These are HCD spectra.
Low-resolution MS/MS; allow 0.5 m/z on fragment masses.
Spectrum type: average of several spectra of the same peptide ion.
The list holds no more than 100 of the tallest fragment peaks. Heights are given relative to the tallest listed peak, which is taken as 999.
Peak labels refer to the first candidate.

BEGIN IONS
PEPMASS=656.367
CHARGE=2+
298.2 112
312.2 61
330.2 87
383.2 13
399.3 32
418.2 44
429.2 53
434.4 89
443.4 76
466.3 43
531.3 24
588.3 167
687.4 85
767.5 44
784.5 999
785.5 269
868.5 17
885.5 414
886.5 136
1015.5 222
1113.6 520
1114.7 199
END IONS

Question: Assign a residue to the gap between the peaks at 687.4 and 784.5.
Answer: The residue mass of proline (P) is 97.1, which matches the gap of 97.1.

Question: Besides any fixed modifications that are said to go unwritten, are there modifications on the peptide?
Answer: Nope.

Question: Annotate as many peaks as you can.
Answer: 784.5 -> y7; 1113.6 -> y10; 885.5 -> y8; 785.5 -> y7 M+1; 1114.7 -> y10 M+1; 588.3 -> y5; 886.5 -> y8 M+1; 298.2 -> b3; 434.4 -> y8-H2O^2+; 687.4 -> y6; 443.4 -> y8^2+; 418.2 -> y3; 767.5 -> y7-NH3; 399.3 -> a4; 531.3 -> y4; 868.5 -> y8-NH3

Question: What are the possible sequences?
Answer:
1) VVVETPVGLNER (99%)

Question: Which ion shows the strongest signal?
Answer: The peak at m/z 784.5 belongs to y7, i.e. the last 7 residues (PVGLNER), charge 1+.